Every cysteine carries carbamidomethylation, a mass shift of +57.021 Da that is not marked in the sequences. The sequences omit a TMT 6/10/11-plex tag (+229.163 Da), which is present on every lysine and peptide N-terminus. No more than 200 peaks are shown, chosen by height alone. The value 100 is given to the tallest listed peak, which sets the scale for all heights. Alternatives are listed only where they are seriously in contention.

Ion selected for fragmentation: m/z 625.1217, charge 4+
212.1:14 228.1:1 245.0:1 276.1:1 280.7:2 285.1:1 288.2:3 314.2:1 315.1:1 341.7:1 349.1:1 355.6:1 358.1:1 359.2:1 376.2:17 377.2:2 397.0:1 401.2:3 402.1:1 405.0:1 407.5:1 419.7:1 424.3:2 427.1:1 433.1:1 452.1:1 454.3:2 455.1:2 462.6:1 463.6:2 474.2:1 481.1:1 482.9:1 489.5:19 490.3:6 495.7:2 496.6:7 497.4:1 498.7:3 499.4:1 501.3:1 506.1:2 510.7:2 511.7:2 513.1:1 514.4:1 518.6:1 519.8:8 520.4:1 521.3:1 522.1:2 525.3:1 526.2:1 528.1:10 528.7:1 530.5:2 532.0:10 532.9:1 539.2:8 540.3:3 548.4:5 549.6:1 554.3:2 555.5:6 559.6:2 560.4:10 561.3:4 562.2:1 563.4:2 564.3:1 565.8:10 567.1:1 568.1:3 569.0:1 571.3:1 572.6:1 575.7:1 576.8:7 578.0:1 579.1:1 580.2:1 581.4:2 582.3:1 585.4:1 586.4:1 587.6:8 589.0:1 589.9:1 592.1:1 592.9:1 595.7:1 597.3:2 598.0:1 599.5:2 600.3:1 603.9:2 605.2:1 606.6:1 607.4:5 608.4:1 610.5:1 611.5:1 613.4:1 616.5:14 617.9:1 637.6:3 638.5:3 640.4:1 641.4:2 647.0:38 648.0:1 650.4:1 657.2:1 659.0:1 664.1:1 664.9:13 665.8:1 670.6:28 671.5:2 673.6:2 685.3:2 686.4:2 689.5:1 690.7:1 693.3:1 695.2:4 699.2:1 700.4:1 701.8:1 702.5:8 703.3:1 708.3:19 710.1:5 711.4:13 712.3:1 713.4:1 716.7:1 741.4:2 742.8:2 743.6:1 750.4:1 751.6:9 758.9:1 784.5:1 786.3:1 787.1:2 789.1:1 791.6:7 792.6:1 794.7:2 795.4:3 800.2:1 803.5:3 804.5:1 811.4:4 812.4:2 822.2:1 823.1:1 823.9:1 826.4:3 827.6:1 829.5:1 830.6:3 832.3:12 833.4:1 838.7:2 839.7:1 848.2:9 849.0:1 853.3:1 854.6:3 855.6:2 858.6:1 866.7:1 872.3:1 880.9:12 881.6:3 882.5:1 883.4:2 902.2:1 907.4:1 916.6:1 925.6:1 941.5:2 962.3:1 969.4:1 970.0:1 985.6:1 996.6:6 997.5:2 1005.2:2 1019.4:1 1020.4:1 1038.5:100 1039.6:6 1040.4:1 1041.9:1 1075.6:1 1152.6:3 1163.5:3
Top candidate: VAYFQSALDKLNEAIK 90%
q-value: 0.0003; Protein: Tyrosine-protein phosphatase non-receptor type 23 (PTPN23, Q9H3S7); Species: Homo sapiens; Precursor neutral mass: 2496.458 Da; Residues the ladder does not order: V1-Q5, S6-A7, D9-K10, N12-E13
Identified fragments: 376.2 (y1); 377.2 (y1 M+1); 489.5 (y2); 555.5 (b8^2); 560.4 (y3); 561.3 (y3 M+1); 647.0 (b13^3); 695.2 (y8^2); 751.6 (y9^2); 791.6 (b10^2); 803.5 (y5); 804.5 (y5 M+1); 830.6 (y11^2); 848.2 (b11^2); 996.6 (b7); 997.5 (b7 M+1); 1005.2 (b14^2)

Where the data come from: Species sampled: Homo sapiens. The sample: fraction: 17. Protease used: trypsin. The instrument in this experiment was Orbitrap Fusion Lumos; ions were fragmented by CID. Fragment m/z values are accurate only to about 0.5.